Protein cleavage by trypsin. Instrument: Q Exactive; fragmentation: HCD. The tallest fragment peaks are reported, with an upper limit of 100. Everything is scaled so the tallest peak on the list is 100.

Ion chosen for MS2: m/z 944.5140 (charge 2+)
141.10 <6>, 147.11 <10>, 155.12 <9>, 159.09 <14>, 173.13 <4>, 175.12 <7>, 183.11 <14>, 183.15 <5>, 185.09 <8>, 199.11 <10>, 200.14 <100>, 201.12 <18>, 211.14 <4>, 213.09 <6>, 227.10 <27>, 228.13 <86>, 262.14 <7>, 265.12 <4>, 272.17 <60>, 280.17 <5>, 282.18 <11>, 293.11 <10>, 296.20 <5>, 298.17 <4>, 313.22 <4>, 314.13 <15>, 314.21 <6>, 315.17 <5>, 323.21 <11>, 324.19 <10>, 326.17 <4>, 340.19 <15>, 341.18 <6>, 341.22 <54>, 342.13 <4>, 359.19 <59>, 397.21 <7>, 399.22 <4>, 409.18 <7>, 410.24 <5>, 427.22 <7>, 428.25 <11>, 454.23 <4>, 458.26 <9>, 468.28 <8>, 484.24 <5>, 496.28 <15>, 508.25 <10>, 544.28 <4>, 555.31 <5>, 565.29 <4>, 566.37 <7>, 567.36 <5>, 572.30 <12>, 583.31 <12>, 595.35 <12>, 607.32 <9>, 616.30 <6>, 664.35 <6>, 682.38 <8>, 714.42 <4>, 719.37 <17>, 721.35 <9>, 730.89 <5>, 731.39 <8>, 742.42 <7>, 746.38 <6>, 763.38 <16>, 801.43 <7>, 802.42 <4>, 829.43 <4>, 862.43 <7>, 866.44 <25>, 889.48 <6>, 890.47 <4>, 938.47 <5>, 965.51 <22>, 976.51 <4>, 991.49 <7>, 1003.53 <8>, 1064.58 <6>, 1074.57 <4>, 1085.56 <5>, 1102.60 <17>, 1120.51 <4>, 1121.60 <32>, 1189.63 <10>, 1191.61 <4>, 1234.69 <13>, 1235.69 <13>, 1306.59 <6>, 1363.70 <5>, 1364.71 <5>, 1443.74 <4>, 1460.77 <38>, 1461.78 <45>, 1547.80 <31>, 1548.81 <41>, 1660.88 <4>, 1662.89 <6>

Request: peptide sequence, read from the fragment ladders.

Charge 2+ and m/z 944.5140 put the neutral mass of the precursor at 1887.013 Da.

y series read C-terminus first; origin at water plus a proton (19.018):
y1 147.11: +128.09 = K
y2 262.14: +115.03 = D
y3 359.19: +97.05 = P
y4 458.26: +99.07 = V
y5 572.30: +114.04 = N
y6 719.37: +147.07 = F
y7 866.44: +147.07 = F
y8 965.51: +99.07 = V
y9 1064.58: +99.07 = V
y10 1121.60: +57.02 = G
y11 1234.69: +113.09 = L/I
y13 1460.77: +226.08 = tentatively E + P, order unknown
y14 1547.80: +87.03 = S
y15 1660.88: +113.08 = L/I
Between the last y ion and the whole peptide (MH+): 227.14 = tentatively A + R, or L/I + N, or Q + V, order unknown

b ladder as read from the N-terminus, with a proton (1.007) as the base:
b2 228.13: +227.12 = tentatively A + R, or L/I + N, or Q + V, order unknown
b3 341.22: +113.09 = L/I
b4 428.25: +87.03 = S

So far the sequence reads (227.12 Da)LS(226.08 Da)LGVVFFNVPDK, with masses in place of the unread parts. L is written for L/I.

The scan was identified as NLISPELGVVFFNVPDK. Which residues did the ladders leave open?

- NL: calculated 227.127, observed 227.12
- PE: calculated 226.095, observed 226.08
Total: 1887.014 Da calculated, 1887.013 Da from the precursor.

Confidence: almost certain, 99%
What each peak is:
y1	147.11
y2	262.14
y3	359.19
y4	458.26
y5	572.30
y6	719.37
y7	866.44
y8	965.51
y9	1064.58
y10	1121.60
y11	1234.69
y13	1460.77
y13^2+	730.89
y14	1547.80
y15	1660.88
b2	228.13
b3	341.22
b4	428.25
y3-H2O	341.18
y13-NH3	1443.74
b3-H2O	323.21
b3-NH3	324.19
b4-H2O	410.24
a2	200.14
a3	313.22
int. IS-CO	173.13
int. IS-H2O	183.11
int. SP	185.09
int. PE-CO	199.11
int. IS	201.12
int. PD	213.09
int. PE	227.10
int. ISP-H2O	280.17
int. LIS-H2O	296.20
int. ISP	298.17
int. SPE	314.13
int. LIS	314.21
int. PEL	340.19
int. PELG	397.21
int. ELGV	399.22
int. ISPE	427.22
int. PELGV	496.28
int. VFFN	508.25
y13^2+ iso1	731.39
y11 iso1	1235.69
y13 iso1	1461.78
y14 iso1	1548.81